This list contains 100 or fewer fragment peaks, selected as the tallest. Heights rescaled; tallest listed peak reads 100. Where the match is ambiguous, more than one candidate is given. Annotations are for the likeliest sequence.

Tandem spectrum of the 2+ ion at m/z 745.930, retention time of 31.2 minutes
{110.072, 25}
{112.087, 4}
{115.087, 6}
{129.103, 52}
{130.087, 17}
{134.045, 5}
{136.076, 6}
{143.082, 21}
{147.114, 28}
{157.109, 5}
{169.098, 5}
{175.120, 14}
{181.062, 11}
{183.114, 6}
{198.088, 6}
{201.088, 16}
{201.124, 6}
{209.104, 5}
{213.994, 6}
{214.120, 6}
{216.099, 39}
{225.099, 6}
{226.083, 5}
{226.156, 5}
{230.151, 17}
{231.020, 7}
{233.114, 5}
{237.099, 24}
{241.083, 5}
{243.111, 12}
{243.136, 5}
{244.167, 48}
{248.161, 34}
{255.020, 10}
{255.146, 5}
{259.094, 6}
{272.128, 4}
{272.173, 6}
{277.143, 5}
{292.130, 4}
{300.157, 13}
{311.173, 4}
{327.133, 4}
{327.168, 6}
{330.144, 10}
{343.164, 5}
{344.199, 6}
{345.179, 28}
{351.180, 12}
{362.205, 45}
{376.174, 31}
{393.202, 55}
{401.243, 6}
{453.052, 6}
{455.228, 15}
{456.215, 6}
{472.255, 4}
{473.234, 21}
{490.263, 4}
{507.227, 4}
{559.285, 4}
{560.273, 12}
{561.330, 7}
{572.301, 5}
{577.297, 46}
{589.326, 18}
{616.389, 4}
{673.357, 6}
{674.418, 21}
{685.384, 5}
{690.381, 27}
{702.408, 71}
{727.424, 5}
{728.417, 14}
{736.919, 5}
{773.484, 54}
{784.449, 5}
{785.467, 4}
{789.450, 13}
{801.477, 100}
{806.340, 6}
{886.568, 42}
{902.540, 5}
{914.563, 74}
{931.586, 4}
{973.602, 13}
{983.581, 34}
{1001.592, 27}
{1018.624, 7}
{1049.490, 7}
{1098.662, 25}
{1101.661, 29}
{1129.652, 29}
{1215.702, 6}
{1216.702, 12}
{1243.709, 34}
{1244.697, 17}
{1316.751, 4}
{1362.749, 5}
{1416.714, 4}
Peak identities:
110.072,immonium H
112.087,immonium R-17
129.103,y1-18
130.087,y1-17
147.114,y1
183.114,int. LS-18
198.088,int. SQ-18
201.124,int. LS
209.104,a2
216.099,int. SQ
230.151,y2-18
237.099,b2
243.111,int. QN
248.161,y2
330.144,int. SQN
344.199,y3-18
345.179,y3-17
362.205,y3
376.174,b3-17
393.202,b3
401.243,b7^2
472.255,y4-18
490.263,y4
559.285,y5-18
560.273,y5-17
561.330,a5
572.301,b5-17
577.297,y5
589.326,b5
673.357,y6-17
674.418,a6
685.384,b6-17
690.381,y6
702.408,b6
736.919,p-18^2
773.484,a7
784.449,b7-17
789.450,y7
801.477,b7
886.568,a8
902.540,y8
914.563,b8
973.602,a9
983.581,b9-18
1001.592,b9
1098.662,y10
1101.661,a10
1129.652,b10
Best match: (ac)-GHRPVLVLSQNTK 99%
Calculated mass: 1489.8365 Da
Bond coverage: 10 of 12
Source protein: T-complex protein 1 subunit gamma (CCT3, P49368)
Residues the ladder does not order: G1-H2, P4-V5

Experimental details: Material from Homo sapiens was analysed. Fragmentation: HCD.